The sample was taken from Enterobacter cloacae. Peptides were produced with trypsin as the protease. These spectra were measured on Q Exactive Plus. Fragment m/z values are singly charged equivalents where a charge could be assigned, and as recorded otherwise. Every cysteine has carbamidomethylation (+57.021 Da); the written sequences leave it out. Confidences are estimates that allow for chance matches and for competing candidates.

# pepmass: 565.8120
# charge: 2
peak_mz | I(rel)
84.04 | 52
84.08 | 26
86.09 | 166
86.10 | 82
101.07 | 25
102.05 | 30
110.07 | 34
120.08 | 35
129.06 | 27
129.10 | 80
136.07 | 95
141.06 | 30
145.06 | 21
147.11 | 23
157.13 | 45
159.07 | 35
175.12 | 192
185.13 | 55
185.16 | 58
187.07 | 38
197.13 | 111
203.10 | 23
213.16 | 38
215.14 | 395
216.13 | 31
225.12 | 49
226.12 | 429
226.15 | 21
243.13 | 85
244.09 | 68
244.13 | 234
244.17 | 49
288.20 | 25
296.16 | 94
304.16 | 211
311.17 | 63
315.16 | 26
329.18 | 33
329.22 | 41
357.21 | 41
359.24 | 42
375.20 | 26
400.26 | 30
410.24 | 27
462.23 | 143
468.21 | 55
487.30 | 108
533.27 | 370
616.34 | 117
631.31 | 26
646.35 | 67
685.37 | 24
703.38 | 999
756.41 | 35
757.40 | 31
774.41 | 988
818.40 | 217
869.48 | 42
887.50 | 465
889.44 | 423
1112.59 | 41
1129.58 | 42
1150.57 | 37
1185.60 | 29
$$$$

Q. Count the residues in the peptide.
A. 11 amino acid residues.

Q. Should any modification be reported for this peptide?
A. Modifications to report: none.

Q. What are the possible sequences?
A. GSVLASEQALR, 0.99

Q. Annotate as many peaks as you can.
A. y1+ 175.12, y2+ 288.20, y3+ 359.24, y4+ 487.30, y5+ 616.34, y6+ 703.38, y7+ 774.41, y8+ 887.50, b3+ 244.13, b4+ 357.21, y6-H2O+ 685.37, y7-H2O+ 756.41, y8-H2O+ 869.48, b3-H2O+ 226.12, b5-H2O+ 410.24, a3+ 216.13, a4+ 329.22, L/I immonium 86.09

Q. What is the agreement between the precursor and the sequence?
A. With a calculated m/z of 565.8118, the error comes to +0.3 ppm.

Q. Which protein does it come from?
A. NH(3)-dependent NAD(+) synthetase (nadE, A0A7H8ULC2), residues 113 to 123.